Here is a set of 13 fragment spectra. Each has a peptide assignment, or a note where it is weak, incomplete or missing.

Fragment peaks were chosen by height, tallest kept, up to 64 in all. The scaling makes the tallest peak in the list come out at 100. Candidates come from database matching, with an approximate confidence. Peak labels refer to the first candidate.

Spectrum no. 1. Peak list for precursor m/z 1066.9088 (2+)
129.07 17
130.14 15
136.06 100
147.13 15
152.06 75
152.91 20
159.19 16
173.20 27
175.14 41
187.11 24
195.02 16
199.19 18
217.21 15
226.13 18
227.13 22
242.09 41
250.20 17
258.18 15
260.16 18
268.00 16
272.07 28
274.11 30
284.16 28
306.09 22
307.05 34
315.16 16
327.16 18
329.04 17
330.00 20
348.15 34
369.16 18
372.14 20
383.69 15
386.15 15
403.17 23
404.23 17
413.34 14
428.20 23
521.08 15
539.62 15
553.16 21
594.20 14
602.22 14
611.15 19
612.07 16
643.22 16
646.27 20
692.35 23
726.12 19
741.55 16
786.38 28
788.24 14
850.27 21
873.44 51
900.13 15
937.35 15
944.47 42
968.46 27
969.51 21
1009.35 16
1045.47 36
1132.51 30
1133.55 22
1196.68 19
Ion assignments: no assignments
Rank 1: unassigned
Measured neutral mass: 2131.803 Da

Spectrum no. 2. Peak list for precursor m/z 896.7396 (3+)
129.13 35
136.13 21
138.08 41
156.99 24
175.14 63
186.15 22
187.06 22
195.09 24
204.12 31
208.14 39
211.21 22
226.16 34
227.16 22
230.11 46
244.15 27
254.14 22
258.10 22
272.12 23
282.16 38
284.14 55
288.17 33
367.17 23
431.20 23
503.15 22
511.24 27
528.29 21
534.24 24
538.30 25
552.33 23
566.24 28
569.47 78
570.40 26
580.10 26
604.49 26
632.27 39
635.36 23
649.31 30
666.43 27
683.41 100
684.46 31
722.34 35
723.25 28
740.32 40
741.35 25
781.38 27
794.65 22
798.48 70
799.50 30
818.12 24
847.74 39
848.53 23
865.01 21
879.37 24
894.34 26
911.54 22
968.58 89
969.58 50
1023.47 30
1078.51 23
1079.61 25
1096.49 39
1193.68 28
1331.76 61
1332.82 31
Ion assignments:
- 175.14: y1 +R
- 288.17: y2 +L
- 569.47: y5 +PAL
- 683.41: y6 +N
- 798.48: y7 +D
- 911.54: y8 +L
- 968.58: y9 +G
- 1096.49: y10 +Q
- 1193.68: y11 +P
- 230.11: b2 +TQ
- 566.24: b5 +AQH
- 740.32: b7 +SS
- 894.34: b9 +PG
- 1023.47: b10 +E
- 552.33: y5-NH3
- 666.43: y6-NH3
- 781.38: y7-NH3
- 1078.51: y10-H2O
- 1079.61: y10-NH3
- 635.36: b6-H2O
- 722.34: b7-H2O
- 538.30: a5
- 570.40: y5+i
- 684.46: y6+i
- 799.50: y7+i
- 969.58: y9+i
Rank 1: TQAQHSSPGEM[Oxidation]ASS[Phospho]PQGLDNPALLR, probability 70%; else TQAQHSSPGEM[Oxidation]AS[Phospho]SPQGLDNPALLR, probability 30%
These differ only in where the modification sits.
Source protein: Protein DDI1 homolog 2 (Ddi2, A2ADY9)
Protein's organism: Mus musculus
Measured neutral mass: 2687.197 Da

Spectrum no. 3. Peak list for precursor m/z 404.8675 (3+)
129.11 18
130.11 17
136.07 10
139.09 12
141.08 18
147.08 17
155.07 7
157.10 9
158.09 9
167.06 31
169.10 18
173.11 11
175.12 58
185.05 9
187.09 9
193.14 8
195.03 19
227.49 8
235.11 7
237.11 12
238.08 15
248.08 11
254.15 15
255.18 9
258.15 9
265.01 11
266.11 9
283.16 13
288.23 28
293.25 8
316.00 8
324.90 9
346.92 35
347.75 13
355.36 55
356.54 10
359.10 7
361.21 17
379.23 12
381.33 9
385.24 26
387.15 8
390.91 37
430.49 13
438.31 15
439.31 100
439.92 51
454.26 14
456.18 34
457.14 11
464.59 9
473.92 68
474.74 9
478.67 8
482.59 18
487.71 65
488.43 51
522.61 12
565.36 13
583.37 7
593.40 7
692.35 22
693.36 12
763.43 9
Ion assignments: no assignments
Rank 1: unassigned
Measured neutral mass: 1211.581 Da

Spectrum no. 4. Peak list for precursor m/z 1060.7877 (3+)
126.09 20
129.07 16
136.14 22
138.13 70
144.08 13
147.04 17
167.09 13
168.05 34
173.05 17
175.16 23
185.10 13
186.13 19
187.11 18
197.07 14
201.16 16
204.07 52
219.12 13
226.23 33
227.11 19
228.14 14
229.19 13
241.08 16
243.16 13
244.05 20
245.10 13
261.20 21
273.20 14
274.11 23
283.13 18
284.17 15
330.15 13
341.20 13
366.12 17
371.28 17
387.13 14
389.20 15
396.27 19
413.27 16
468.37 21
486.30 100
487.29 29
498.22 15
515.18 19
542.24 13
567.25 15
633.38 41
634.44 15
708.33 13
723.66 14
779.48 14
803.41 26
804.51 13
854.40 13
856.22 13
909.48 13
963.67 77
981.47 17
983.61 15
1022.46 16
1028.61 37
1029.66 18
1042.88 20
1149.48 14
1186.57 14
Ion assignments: no assignments
Rank 1: no reliable match
Measured neutral mass: 3179.341 Da

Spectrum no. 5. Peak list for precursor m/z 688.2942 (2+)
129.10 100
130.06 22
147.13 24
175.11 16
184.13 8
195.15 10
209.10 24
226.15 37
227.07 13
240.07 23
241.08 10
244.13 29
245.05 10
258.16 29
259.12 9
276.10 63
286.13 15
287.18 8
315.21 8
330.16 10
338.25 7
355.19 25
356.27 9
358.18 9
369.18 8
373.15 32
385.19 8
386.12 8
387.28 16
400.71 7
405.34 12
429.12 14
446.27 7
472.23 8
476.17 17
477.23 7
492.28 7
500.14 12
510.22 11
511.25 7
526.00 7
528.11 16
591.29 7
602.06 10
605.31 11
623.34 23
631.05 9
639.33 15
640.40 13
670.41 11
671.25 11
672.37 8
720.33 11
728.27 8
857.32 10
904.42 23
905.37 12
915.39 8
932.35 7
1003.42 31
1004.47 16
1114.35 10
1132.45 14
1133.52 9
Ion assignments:
- 373.15: y3 +IAK[Acetyl]
- 476.17: y4 +C
- 369.18: y6²⁺ +M[Oxidation]N
- 1003.42: y8 +VS[Phospho]
- 1132.45: y9 +E
- 720.33: y6-NH3
- 1114.35: y9-H2O
- 226.15: b2-NH3
- 355.19: b3-NH3 or y3-H2O
- 904.42: y7 or b8-H3PO4
- 477.23: y4+i
- 1004.47: y8+i
- 1133.52: y9+i
Rank 1: KNEVS[Phospho]M[Oxidation]NCIAK[Acetyl] picked at isotope +1, probability 95%; else KN[Deamidated]EVS[Phospho]M[Oxidation]NCIAK[Acetyl], probability 5%
A deamidated peptide is hard to tell from a heavier isotope of the unmodified one.
PTMs: phosphorylation on S5, oxidation on M6 and acetylation on K11
Intensity explained: 24%
Measured neutral mass: 1374.574 Da (M+1 peak)

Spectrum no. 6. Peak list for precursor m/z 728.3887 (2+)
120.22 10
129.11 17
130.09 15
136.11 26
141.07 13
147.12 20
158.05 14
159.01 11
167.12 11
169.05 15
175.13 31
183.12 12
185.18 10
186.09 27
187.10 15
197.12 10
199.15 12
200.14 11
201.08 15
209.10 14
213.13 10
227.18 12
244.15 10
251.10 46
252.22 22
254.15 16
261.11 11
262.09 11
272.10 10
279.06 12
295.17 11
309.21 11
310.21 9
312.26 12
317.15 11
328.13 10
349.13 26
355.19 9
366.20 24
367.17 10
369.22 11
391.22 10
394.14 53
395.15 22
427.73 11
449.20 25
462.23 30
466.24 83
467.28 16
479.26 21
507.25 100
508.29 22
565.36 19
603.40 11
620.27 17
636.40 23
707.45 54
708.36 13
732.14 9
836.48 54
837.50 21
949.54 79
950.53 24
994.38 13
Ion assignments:
- 175.13: y1 +R
- 312.26: y2 +H
- 369.22: y3 +G
- 466.24: y4 +P
- 565.36: y5 +V
- 636.40: y6 +A
- 707.45: y7 +A
- 836.48: y8 +E
- 949.54: y9 +L
- 209.10: b2 +[Ammonia-loss]-QP
- 394.14: b4 +AN
- 507.25: b5 +I
- 620.27: b6 +L
- 295.17: y2-NH3
- 449.20: y4-NH3
- 603.40: b6-NH3
- 366.20: a4
- 479.26: a5
- 467.28: y4+i
- 508.29: b5+i
- 708.36: y7+i
- 837.50: y8+i
- 950.53: y9+i
Rank 1: [Ammonia-loss]-QPANILEAAVPGHR, probability 99%
PTMs: ammonia loss on the N-terminus
Error: -0.1 ppm
Intensity explained: 55%
Source protein: Sodium- and chloride-dependent glycine transporter 2 (Slc6a5, Q761V0)
Protein's organism: Mus musculus
Measured neutral mass: 1454.763 Da

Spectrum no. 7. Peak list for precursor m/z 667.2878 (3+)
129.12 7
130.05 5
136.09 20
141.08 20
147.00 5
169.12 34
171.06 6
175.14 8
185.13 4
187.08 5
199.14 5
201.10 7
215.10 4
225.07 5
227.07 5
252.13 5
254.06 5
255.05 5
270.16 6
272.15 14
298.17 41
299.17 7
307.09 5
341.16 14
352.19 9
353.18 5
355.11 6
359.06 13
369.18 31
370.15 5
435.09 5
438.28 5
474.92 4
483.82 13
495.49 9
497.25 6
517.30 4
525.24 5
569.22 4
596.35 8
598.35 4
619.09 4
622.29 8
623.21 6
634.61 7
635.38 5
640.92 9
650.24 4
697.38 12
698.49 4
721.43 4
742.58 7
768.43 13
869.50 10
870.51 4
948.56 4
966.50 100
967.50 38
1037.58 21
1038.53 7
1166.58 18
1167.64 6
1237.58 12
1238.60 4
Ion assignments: no assignments
Rank 1: unidentified
Measured neutral mass: 1998.842 Da

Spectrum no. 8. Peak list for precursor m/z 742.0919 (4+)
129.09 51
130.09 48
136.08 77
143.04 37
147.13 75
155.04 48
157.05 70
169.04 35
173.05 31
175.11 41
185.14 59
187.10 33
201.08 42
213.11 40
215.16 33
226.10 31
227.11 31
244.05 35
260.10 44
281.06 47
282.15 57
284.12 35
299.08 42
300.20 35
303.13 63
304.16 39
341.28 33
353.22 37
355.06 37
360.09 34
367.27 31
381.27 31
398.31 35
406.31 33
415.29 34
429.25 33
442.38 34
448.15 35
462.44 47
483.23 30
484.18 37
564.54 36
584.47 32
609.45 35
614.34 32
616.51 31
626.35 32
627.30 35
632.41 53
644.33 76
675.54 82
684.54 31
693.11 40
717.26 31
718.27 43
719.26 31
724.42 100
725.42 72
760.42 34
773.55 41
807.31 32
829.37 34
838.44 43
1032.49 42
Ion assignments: no assignments
Rank 1: not identified
Measured neutral mass: 2964.338 Da

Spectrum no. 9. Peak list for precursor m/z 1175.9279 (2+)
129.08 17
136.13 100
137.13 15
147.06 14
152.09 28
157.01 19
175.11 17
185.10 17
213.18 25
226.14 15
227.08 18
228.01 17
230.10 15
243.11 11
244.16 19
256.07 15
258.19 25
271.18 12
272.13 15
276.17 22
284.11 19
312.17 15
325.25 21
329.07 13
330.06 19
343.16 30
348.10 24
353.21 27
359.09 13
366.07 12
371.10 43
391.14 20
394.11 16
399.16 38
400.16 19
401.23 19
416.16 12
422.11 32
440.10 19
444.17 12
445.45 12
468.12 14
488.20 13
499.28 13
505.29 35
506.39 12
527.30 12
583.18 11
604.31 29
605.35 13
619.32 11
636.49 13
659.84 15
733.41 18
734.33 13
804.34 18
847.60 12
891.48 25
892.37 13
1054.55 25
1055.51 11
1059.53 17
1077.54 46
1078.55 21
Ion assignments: no assignments
Rank 1: no peptide assigned
Measured neutral mass: 2349.841 Da

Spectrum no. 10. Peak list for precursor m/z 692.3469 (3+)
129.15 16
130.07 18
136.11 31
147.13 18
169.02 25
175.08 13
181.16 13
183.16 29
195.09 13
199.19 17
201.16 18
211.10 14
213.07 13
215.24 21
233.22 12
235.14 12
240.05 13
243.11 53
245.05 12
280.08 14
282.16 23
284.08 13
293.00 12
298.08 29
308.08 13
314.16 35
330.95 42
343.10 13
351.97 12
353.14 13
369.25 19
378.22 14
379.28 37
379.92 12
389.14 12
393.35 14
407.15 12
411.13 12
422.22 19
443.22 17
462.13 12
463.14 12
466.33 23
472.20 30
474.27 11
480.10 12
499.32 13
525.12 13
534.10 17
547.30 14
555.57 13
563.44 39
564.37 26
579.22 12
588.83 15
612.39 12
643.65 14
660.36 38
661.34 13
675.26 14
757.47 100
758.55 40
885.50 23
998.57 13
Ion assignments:
- 175.08: y1 +R
- 369.25: y3 +PP
- 466.33: y4 +P
- 563.44: y5 +P
- 282.16: y5²⁺
- 660.36: y6 +P
- 330.95: y6²⁺
- 757.47: y7 +P
- 379.28: y7²⁺
- 885.50: y8 +Q
- 998.57: y9 +L
- 243.11: b2 +[Acetyl]-AE
- 314.16: b3 +A
- 443.22: b4 +E
- 472.20: a5
- 758.55: y7+i
Rank 1: [Acetyl]-AEAEGSS[Phospho]PLLLQPPPPPPR, probability 80%; else [Acetyl]-AEAEGS[Phospho]SPLLLQPPPPPPR, probability 15%
These differ only in where the modification sits.
Source protein: Transmembrane protein 222 (Tmem222, Q8BVA2)
Protein's organism: Mus musculus
Measured neutral mass: 2074.019 Da

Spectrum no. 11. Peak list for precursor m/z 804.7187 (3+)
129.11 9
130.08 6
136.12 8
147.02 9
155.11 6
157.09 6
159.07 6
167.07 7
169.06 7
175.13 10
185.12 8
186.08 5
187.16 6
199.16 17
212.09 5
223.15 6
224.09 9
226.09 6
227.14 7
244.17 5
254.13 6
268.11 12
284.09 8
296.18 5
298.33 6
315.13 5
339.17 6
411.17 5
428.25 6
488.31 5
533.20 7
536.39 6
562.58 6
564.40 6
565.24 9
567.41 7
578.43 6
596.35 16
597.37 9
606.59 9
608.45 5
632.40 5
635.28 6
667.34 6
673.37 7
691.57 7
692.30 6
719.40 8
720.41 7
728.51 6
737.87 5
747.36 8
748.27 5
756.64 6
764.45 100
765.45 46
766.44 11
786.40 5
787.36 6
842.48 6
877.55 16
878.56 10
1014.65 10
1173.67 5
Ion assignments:
- 175.13: y1 +R
- 428.25: y4 +PVG
- 596.35: y6 +PA
- 667.34: y7 +A
- 764.45: y8 +P
- 877.55: y9 +L
- 1014.65: y10 +H
- 786.40: y16²⁺
- 157.09: y1-H2O
- 167.07: b2-H3PO4
- 268.11: b3-H3PO4
- 842.48: b8-H3PO4
- 719.40: b14-H3PO4²⁺
- 765.45: y8+i
- 878.56: y9+i
Rank 1: S[Phospho]PTM[Oxidation]EQAVQTASAHLPAPAPVGR, probability 40%; else SPT[Phospho]M[Oxidation]EQAVQTASAHLPAPAPVGR, probability 20%; else SPTM[Oxidation]EQAVQTAS[Phospho]AHLPAPAPVGR, probability 20%; else SPTM[Oxidation]EQAVQT[Phospho]ASAHLPAPAPVGR, probability 15%
These differ only in where the modification sits.
Source protein: Protein LSM14 homolog A (Lsm14a, Q8K2F8)
Protein's organism: Mus musculus
Measured neutral mass: 2411.134 Da

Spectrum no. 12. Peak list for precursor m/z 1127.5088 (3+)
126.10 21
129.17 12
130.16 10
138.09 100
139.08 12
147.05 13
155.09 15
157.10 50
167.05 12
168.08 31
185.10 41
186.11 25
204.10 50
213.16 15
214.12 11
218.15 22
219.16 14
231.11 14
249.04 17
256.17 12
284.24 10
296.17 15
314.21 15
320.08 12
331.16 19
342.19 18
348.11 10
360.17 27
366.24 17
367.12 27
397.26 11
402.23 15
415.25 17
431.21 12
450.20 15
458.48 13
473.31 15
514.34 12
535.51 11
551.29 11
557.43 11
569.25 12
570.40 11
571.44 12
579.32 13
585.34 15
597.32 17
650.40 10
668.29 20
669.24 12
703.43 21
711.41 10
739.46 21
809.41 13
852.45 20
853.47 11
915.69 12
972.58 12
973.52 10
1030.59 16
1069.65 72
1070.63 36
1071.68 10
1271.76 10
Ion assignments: no assignments
Rank 1: no confident match
Measured neutral mass: 3379.505 Da

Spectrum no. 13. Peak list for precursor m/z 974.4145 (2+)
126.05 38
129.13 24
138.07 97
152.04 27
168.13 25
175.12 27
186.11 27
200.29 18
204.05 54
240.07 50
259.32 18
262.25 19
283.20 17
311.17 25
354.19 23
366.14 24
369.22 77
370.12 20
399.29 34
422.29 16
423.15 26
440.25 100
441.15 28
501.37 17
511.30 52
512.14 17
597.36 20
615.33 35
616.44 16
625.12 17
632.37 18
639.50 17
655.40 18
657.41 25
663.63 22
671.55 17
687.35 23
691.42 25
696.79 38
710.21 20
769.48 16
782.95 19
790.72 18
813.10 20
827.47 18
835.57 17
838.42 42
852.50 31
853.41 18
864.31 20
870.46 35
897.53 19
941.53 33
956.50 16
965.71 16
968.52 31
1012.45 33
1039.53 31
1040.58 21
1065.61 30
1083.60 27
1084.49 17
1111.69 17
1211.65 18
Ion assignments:
- 175.12: y1 +R
- 262.25: y2 +S
- 399.29: y3 +H
- 615.33: y5 +SE
- 968.52: y8 +TT[Phospho]A
- 1039.53: y9 +A
- 655.40: y12²⁺ +QAA
- 240.07: b2 +[Gln->pyro-Glu]-QQ
- 369.22: b3 +E
- 440.25: b4 +A
- 511.30: b5 +A
- 838.42: b8 +QQA
- 597.36: y5-H2O
- 769.48: y7-H3PO4
- 870.46: y8-H3PO4
- 941.53: y9-H3PO4
- 1012.45: y10-H3PO4
- 1083.60: y11-H3PO4
- 1211.65: y12-H3PO4
- 422.29: b4-H2O
- 423.15: b4-NH3
- 965.71: prec-H2O²⁺
- 370.12: b3+i
- 441.15: b4+i
- 512.14: b5+i
- 616.44: y5+i
- 1040.58: y9+i
- 1084.49: y11-H3PO4+i
Rank 1: [Gln->pyro-Glu]-QQEAAQQAAATT[Phospho]ASEHSR, probability 45%; else [Gln->pyro-Glu]-QQEAAQQAAATTAS[Phospho]EHSR, probability 40%; else [Gln->pyro-Glu]-QQEAAQQAAAT[Phospho]TASEHSR, probability 10%
These differ only in where the modification sits.
Source protein: Sodium channel protein type 1 subunit alpha (Scn1a, A2APX8)
Protein's organism: Mus musculus
Measured neutral mass: 1946.814 Da

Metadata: The material is from Mus musculus. Instrument for these spectra: Orbitrap Fusion Lumos. Fragment m/z values are accurate only to about 0.5.